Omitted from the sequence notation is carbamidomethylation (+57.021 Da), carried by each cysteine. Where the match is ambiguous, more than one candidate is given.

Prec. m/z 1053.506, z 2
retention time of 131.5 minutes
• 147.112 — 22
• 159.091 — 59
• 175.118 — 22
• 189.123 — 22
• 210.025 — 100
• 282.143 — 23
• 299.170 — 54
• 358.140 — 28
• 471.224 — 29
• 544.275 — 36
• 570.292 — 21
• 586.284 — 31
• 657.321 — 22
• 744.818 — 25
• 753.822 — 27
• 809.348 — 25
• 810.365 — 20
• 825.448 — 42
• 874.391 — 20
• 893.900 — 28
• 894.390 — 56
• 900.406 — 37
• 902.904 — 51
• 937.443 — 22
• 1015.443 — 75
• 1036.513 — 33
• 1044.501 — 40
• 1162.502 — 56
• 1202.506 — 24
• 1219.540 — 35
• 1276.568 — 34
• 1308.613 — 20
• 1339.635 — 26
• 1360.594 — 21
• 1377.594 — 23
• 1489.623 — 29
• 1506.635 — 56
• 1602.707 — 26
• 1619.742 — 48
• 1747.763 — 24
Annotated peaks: 189.12 (y2 +LG); 586.28 (b5); 657.32 (b6 +A); 900.41 (b8 +NE); 1015.44 (b9 +D); 1162.50 (b10 +F); 1219.54 (b11 +G); 1276.57 (b12 +G); 1377.59 (b13 +T); 1506.64 (b14 +E); 753.82 (b14²⁺); 1619.74 (b15 +L); 810.37 (b15²⁺); 1747.76 (b16 +Q); 874.39 (b16²⁺); 902.90 (b17²⁺ +G); 1202.51 (b11-NH3); 1360.59 (b13-NH3); 1489.62 (b14-NH3); 744.82 (b14-H2O²⁺); 1602.71 (b15-NH3); 893.90 (b17-H2O²⁺); 894.39 (b17-NH3²⁺); 1044.50 (parent-H2O²⁺); 299.17 (int(LQG))
Top candidate: QRTEAANEDFGGTELQGLLG (confident)
PTMs: none
Molecular formula: C88H140N26O34
Calculated mass: 2105.0025 Da

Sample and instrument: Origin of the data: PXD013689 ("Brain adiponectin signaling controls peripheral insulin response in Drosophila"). The sample originates from Drosophila melanogaster. The sample: material: whole larvae lysate; extract: anti-Myc immunoprecipitation. Cleavage enzyme: trypsin. For these measurements the instrument was Q Exactive.